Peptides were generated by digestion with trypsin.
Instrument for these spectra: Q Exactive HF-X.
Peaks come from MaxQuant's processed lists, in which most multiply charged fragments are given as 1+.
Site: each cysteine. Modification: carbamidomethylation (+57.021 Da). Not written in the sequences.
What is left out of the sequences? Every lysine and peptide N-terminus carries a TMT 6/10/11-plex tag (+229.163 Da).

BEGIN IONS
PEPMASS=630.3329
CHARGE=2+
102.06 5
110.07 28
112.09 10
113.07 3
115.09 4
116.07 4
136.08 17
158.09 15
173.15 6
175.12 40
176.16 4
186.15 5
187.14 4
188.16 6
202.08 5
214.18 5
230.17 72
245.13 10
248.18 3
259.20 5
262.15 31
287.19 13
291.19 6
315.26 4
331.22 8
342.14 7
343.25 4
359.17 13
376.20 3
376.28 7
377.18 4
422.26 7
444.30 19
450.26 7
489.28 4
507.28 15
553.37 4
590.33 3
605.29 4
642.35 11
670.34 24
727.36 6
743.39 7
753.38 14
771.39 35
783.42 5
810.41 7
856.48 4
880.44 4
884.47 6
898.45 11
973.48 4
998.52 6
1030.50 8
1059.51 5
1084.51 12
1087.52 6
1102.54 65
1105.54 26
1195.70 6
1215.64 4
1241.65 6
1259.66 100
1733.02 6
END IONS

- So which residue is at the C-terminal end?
  Arginine (R)

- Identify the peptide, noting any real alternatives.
  GYGYTINSR
Assignment confidence: almost certain

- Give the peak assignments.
  112.09 immonium R-NH3 | 136.08 immonium Y | 158.09 y1-NH3 | 175.12 y1 | 230.17 cleaved tag | 245.13 y2-NH3 | 259.20 a1 | 262.15 y2 | 287.19 b1 | 359.17 y3-NH3 | 376.20 y3 | 422.26 a2 | 450.26 b2 | 489.28 y4 | 507.28 b3 | 590.33 y5 | 642.35 a4 | 670.34 b4 | 743.39 a5 | 771.39 b5 | 810.41 y7 | 856.48 a6 | 884.47 b6 | 973.48 y8 | 998.52 b7 | 1259.66 prec

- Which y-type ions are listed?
  y1, y2, y3, y4, y5, y7 and y8.

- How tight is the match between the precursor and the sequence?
  +0.3 ppm, based on a calculated m/z of 630.3327.